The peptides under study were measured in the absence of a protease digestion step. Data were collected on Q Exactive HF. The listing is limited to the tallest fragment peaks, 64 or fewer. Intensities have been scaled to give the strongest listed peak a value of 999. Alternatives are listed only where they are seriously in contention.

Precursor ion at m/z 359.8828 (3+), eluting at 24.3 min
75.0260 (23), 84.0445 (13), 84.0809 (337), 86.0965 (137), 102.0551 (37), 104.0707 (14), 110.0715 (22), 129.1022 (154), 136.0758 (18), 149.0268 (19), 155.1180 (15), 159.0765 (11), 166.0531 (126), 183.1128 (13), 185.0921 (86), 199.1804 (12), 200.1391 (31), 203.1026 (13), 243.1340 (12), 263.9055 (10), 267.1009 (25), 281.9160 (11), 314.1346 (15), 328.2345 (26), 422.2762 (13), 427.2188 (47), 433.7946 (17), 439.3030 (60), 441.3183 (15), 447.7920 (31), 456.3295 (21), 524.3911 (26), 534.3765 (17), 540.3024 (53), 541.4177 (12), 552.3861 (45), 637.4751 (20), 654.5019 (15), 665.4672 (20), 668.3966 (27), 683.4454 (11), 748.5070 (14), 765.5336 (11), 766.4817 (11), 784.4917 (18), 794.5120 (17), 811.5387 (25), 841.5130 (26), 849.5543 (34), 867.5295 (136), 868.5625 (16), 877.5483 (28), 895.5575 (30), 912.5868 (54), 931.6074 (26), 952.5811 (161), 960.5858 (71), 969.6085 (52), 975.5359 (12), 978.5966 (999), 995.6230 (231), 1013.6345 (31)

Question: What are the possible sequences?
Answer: KAKKIIETM(+15.99) - very strong, 99%

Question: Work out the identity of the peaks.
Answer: 84.0445 is imm E-H2O, 84.0809 is imm K-NH3, 86.0965 is imm L/I, 102.0551 is imm E, 166.0531 is y1, 183.1128 is b2-NH3, 200.1391 is b2, 203.1026 is y2-CH4SO, 267.1009 is y2, 328.2345 is b3, 439.3030 is b4-NH3, 447.7920 is b8-H2O 2+, 456.3295 is b4, 552.3861 is b5-NH3, 665.4672 is b6-NH3, 794.5120 is b7-NH3, 811.5387 is b7, 895.5575 is b8-NH3, 912.5868 is b8

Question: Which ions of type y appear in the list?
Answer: y1 and y2.

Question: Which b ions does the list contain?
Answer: b2, b3, b4, b7 and b8.